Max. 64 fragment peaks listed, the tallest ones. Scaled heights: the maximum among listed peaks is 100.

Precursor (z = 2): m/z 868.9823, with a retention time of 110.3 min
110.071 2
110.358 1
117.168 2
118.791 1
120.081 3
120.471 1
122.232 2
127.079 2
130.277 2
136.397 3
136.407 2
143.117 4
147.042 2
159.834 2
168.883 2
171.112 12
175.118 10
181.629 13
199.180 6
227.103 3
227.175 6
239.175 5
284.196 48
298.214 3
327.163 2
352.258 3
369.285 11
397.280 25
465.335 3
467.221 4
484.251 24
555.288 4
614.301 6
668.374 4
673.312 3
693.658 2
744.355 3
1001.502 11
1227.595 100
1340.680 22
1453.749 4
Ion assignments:
y1 175.118
y4 484.251
y5 555.288
y6 668.374
y9 1001.502
y11 1227.595
y11^2 614.301
y12 1340.680
y13 1453.749
b2 171.112
b3 284.196
b4 397.280
y4-NH3 467.221
a2 143.117
a4 369.285
int LI-CO 199.180
int PE 227.103
int LI 227.175
int PEGFEL 673.312
immonium F 120.081
Top candidate: AVLILPEGFELAPPDR
Certainty: 99%
Other possibilities: none in contention
Modifications: none | Formula: C81H129N19O23 | Theoretical neutral mass: 1735.9509 Da | Observed mass: 1735.950 Da | Termini: one end was not made by the enzyme | Order not fixed by the main ion series: A1-V2, P6-E7, G8-E10, P13-D15

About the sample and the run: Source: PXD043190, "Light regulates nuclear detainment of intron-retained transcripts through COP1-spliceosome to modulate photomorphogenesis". Species of origin: Arabidopsis thaliana. Experimental condition: genotype: DCS1 overexpression (YFP tag); treatment: immunoprecipitation bait DCS1 (YFP tag). For digestion, trypsin was used. Tandem mass spectra were obtained on Orbitrap Fusion by means of HCD fragmentation.